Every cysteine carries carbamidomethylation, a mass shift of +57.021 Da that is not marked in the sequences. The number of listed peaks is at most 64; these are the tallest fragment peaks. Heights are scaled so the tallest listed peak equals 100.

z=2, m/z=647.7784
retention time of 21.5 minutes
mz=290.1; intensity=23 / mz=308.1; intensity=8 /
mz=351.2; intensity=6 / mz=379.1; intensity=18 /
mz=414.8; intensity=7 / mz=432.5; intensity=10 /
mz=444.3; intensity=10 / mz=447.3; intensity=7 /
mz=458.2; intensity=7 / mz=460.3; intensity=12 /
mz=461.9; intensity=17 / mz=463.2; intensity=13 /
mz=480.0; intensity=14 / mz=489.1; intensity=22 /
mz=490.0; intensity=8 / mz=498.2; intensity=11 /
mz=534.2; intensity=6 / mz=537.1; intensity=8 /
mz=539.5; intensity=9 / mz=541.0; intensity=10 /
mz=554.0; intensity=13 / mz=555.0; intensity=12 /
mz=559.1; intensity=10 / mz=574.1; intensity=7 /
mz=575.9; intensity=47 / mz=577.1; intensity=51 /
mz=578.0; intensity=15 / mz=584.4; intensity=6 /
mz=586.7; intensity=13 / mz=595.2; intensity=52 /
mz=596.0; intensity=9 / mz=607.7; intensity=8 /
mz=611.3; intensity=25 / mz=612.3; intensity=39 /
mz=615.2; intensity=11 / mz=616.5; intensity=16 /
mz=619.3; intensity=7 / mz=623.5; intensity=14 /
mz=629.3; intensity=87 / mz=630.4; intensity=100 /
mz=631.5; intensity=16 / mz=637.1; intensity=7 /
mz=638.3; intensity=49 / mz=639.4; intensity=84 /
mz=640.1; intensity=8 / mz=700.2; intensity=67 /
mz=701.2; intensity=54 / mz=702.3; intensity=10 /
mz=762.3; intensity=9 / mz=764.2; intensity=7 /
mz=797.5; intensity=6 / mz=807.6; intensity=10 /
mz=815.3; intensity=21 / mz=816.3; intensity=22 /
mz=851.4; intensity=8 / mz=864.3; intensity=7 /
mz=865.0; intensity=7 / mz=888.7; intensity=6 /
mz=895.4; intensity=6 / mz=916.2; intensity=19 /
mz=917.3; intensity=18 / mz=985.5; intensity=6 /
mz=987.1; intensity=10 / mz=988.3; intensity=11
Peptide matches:
  GSYATDPNGPCR: 0.99
PTMs: only the fixed ones; Calculated mass: 1293.5408 Da; Precursor mass error: +1.1 ppm; Share of listed intensity explained: 35%; Bonds covered: 7 of 11; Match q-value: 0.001; Precursor neutral mass: 1293.542 Da; Order not fixed by the main ion series: P7-N8, G9-R12
Identified fragments: b3-H2O at 290.1; b3 at 308.1; a4 at 351.2; b4 at 379.1; b5 at 480.0; y4 at 489.1; y4 13C at 490.0; y10(2+) at 575.9; b6-H2O at 577.1; b6-H2O 13C at 578.0; b6 at 595.2; b6 13C at 596.0; y11(2+) at 619.3; p-H2O(2+) at 638.3; y6 at 700.2; y7 at 815.3; y8 at 916.2

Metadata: Digestion enzyme: trypsin. Fragmentation mode: CID. MS2 resolution: low (0.5 m/z tolerance).